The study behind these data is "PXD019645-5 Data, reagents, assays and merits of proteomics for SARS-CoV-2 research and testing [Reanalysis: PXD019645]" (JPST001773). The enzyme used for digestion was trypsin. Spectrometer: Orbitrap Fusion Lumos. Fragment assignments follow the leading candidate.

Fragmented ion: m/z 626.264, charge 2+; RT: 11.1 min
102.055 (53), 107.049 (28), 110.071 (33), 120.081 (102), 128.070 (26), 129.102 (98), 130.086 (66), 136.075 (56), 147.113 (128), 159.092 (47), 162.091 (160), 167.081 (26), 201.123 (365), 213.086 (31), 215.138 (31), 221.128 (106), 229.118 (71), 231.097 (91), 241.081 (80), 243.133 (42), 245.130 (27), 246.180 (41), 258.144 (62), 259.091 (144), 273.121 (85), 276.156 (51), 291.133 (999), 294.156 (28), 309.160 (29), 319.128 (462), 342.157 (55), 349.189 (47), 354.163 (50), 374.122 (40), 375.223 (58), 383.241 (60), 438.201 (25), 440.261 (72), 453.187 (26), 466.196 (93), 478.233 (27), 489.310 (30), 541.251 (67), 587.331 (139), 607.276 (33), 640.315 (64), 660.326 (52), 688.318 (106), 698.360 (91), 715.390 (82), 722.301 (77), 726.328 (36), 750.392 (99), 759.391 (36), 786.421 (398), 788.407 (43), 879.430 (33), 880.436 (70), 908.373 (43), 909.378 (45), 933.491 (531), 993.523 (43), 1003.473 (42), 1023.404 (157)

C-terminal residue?
Lysine (K).

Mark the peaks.
y_1 +K (147.113) | y_3 +MA (349.189) | y_4 +E (478.233) | y_5 +E (607.276) | y_6 +D (722.301) | y_7 +W (908.373) | y_8 +D (1023.404) | b_2 +DL (229.118) | y_1-H2O (129.102) | y_1-NH3 (130.086) | a_2 (201.123) | imm E (102.055) | imm W (159.092) | y_7 M+1 (909.378)

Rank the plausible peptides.
DLDWDEEMAK (confident)

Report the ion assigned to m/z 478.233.
m/z 478.233 = y_4; the last 4 residues (EMAK), charge 1+.

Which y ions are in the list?
y1, y3, y4, y5, y6, y7 and y8.

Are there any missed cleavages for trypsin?
Zero.

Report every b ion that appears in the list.
b2.